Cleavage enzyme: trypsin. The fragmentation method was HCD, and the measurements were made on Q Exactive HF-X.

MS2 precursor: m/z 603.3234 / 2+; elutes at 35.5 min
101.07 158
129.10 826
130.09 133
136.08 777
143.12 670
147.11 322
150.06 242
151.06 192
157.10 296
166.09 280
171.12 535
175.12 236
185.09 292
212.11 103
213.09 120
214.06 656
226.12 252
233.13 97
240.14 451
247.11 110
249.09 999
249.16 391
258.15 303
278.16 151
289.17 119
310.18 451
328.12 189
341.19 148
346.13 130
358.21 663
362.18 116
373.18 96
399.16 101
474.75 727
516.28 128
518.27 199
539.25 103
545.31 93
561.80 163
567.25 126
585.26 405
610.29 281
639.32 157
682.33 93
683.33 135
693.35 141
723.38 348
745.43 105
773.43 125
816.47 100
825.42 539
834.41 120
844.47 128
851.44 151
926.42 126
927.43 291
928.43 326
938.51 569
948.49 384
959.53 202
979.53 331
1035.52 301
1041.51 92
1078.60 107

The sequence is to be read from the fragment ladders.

The precursor at m/z 603.3234, charge 2+, has a neutral mass of 1204.632 Da.

y ladder from the C-terminus, baseline water + proton = 19.018:
y1 147.11: +128.09 = K
y2 310.18: +163.07 = Y
y4 539.25: +229.07 = a gap that may be D + N (this step gives no order)
y5 610.29: +71.04 = A
y6 723.38: +113.09 = L/I
y7 851.44: +128.06 = Q
y8 948.49: +97.05 = P
y9 1035.52: +87.03 = S
Step from the last y ion to MH+: 170.12 = a gap that may be A + V, or G + L/I (this step gives no order)

b ladder from the N-terminus, baseline proton = 1.007:
b2 171.12: +170.11 = a gap that may be A + V, or G + L/I (this step gives no order)
b3 258.15: +87.03 = S

From these steps alone: [gap 170.11]SPQLA[gap 229.07]YK. Read L as L or I.

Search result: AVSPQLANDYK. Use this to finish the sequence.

AV accounts for the 170.11 gap (calc. 170.106).
ND accounts for the 229.07 gap (calc. 229.070).
Total: 1204.609 Da calculated, 1204.632 Da from the precursor.

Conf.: 0.99
Ions assigned: 101.07 is Imm-Q; 129.10 is y1-H2O; 130.09 is y1-NH3; 136.08 is Imm-Y; 143.12 is a2; 147.11 is y1; 171.12 is b2; 240.14 is b3-H2O; 258.15 is b3; 310.18 is y2; 474.75 is y8^2; 518.27 is y9^2; 539.25 is y4; 610.29 is y5; 639.32 is internal PQLAND; 723.38 is y6; 834.41 is y7-NH3; 851.44 is y7; 948.49 is y8; 1035.52 is y9; 1041.51 is b10-H2O